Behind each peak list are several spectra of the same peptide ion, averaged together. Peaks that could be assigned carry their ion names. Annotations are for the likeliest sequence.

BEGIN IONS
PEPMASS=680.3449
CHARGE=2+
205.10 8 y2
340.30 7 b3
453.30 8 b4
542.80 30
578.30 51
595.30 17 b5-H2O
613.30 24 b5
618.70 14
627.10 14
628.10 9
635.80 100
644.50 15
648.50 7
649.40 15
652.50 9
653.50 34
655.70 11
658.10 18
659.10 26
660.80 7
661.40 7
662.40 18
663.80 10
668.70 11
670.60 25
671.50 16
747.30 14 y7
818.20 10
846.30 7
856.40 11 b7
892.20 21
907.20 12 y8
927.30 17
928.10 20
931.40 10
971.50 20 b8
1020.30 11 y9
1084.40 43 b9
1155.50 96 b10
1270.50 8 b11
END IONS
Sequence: LLLLC(+57.02)NEDLADA (confidence 99%)
Modifications: carbamidomethylation on C5
Cleavages seen: 8 of 11
Protein's organism: Schizosaccharomyces pombe
Residues the ladder does not order: N6-E7

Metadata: The material is from Schizosaccharomyces pombe. Precursors were fragmented using CID. The fragment scans are low resolution (about ±0.5 m/z).